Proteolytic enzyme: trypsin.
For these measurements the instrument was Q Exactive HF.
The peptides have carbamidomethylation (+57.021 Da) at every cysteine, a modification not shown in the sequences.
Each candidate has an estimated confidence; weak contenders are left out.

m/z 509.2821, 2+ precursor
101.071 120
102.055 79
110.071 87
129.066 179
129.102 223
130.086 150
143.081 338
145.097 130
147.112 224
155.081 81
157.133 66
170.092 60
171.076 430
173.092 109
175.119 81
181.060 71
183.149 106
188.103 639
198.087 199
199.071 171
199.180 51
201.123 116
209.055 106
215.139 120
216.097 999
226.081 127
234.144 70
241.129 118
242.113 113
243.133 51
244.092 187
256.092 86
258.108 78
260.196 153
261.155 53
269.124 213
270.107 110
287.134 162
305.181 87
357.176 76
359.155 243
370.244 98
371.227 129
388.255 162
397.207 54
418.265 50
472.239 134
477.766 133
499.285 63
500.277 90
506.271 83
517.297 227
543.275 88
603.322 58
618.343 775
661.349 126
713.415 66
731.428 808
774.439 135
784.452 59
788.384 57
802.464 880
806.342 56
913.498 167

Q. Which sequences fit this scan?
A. NTALTEQLK
Conf.: very strong, 99%

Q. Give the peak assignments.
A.
101.071  Imm-Q
102.055  Imm-E
129.102  y1-H2O
130.086  y1-NH3
145.097  internal TA-CO
147.112  y1
155.081  internal TA-H2O
173.092  internal TA
188.103  a2
198.087  b2-H2O
199.071  b2-NH3
215.139  internal LT
216.097  b2
258.108  internal EQ
260.196  y2
269.124  b3-H2O
270.107  b3-NH3
287.134  b3
359.155  internal TEQ
370.244  y3-H2O
371.227  y3-NH3
388.255  y3
472.239  internal LTEQ
499.285  y4-H2O
500.277  precursor-H2O++
517.297  y4
618.343  y5
713.415  y6-H2O
731.428  y6
784.452  y7-H2O
802.464  y7

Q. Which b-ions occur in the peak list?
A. b2 and b3.

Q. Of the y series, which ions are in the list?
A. y1, y2, y3, y4, y5, y6 and y7.